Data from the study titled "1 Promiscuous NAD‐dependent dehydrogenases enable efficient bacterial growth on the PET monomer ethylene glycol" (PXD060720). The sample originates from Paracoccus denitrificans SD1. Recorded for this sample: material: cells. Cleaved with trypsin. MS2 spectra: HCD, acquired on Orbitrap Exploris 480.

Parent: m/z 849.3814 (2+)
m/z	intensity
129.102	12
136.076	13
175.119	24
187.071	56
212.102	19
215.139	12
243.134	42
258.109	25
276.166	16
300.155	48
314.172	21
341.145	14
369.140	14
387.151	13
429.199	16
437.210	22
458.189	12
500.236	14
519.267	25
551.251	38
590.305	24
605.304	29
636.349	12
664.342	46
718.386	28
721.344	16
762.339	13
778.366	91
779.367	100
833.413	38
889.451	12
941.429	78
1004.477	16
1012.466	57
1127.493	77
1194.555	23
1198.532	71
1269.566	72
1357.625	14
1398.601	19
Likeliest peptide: GELEAADAYGMAGWTR, 99%
Precursor mass error: -1.9 ppm
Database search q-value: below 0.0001
Source protein: Amino acid ABC transporter membrane protein 2, PAAT family (Pden_3703, A1B8C6)
Location: 153-168
Taxon: Paracoccus denitrificans
Neutral mass: 1696.748 Da
Peak identities: 175.119 = y1+, 276.166 = y2+, 519.267 = y4+, 590.305 = y5+, 721.344 = y6+, 778.366 = y7+, 941.429 = y8+, 1012.466 = y9+, 1127.493 = y10+, 1198.532 = y11+, 1269.566 = y12+, 1398.601 = y13+, 187.071 = b2+, 300.155 = b3+, 429.199 = b4+, 500.236 = b5+, 215.139 = internal-EL-CO, 243.134 = internal-EL, 258.109 = internal-AAD, 314.172 = internal-LEA, 387.151 = internal-EAAD, 136.076 = imm(Y)